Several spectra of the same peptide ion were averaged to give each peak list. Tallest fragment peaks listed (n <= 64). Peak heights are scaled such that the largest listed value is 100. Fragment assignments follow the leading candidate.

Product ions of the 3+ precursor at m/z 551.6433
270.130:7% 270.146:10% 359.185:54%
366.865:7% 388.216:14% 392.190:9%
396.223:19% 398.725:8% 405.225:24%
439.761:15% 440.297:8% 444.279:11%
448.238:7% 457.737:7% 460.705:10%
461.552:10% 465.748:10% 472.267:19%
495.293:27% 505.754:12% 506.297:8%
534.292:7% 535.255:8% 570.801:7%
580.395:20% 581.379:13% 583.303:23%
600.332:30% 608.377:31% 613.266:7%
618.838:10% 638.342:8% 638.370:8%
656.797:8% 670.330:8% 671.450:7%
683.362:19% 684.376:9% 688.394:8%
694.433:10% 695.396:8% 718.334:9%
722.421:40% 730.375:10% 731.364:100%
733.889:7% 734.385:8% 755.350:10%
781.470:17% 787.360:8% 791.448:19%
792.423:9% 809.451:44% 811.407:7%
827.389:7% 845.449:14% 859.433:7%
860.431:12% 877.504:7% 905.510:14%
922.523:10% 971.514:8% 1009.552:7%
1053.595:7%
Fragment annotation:
359.185,y(3) +PDK
472.267,y(4) +I
600.332,y(5) +Q
731.364,y(6) +M
495.293,b(5)
608.377,b(6) +L
722.421,b(7) +N
809.451,b(8) +S
405.225,b(8)^2+
922.523,b(9) +L
583.303,y(5)-17
457.737,y(8)-17^2+
570.801,y(10)-18^2+
791.448,b(8)-18
792.423,b(8)-17
396.223,b(8)-18^2+
905.510,b(9)-17
694.433,a(7)
Proposed sequence: RPALGLNSLMQIPDK
Match confidence: very high
Also possible: none found
PTMs: none
Elemental formula: C72H125N21O21S
Explained intensity: 53%
Residues whose order the peaks leave open: R1-G5, P13-K15

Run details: The sample was sourced from Zea mays. Fragmentation by CID.